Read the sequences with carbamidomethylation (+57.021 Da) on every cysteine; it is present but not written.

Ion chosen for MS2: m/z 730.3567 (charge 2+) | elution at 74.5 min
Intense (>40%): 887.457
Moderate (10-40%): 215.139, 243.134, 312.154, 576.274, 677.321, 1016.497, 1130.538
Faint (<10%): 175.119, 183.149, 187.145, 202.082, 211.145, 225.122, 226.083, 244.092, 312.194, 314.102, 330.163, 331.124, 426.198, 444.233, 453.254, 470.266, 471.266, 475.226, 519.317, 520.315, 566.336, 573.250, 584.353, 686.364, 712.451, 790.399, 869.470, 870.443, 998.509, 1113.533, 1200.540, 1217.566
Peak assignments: 175.119: y(1) +R, 475.226: y(4) +GNE, 576.274: y(5) +T, 677.321: y(6) +T, 790.399: y(7) +L, 887.457: y(8) +P, 444.233: y(8)(2+), 1016.497: y(9) +E, 1130.538: y(10) +N, 1217.566: y(11) +S, 243.134: b(2) +[Formyl]-TI, 330.163: b(3) +S, 573.250: b(5) +NE, 1200.540: y(11)-NH3, 225.122: b(2)-H2O, 312.154: b(3)-H2O, 426.198: b(4)-H2O, 215.139: a(2), 183.149: internal-PL-CO, 202.082: internal-SN, 211.145: internal-PL, 226.083: internal-NE-H2O, 244.092: internal-NE, 312.194: internal-PLT, 331.124: internal-SNE
Possible peptides:
1. [Formyl]-TISNEPLTTGNER [80%]
2. T[Formyl]ISNEPLTTGNER [5%]
Precursor neutral mass: 1458.699 Da

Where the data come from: organism=Saccharomyces cerevisiae. The sample: material: mitochondria. The protease used was trypsin. Instrument: Orbitrap Exploris 480.